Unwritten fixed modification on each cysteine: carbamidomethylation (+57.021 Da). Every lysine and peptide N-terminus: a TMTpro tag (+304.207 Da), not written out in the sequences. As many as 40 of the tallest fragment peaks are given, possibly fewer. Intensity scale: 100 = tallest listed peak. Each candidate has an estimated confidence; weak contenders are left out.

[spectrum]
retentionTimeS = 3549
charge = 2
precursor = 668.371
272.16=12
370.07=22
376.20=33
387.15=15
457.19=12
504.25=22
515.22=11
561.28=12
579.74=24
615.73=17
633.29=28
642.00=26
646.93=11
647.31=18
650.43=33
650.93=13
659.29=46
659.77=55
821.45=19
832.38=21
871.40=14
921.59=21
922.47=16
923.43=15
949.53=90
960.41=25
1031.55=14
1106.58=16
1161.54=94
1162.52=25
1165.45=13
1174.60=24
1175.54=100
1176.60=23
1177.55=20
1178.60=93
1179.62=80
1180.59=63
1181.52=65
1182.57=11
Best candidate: AQGFLGAPDR (confidence 0.99)
Molecular formula: C53[13C]7H95N15[15N]2O17; Intensity explained: 35%; Bonds covered: 6 of 9; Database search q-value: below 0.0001; Precursor neutral mass: 1334.727 Da
Assignments: y2-H2O = 272.16, y3-NH3 = 370.07, b1 = 376.20, y3 = 387.15, b2 = 504.25, y5 = 515.22, b3 = 561.28, precursor-H2O 2+ = 659.29, b5 = 821.45, y8 = 832.38, b7 = 949.53, y9 = 960.41, b9 = 1161.54, b9 13C = 1162.52

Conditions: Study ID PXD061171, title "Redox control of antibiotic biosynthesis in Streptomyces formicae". Organism(s): Streptomyces formicae. Sample conditions: material: whole-cell biomass; medium: SFM agar; time: 5 days growth. For digestion, trypsin was used. Spectra were recorded on Orbitrap Eclipse using CID fragmentation. Expect fragment mass errors of up to 0.5 m/z.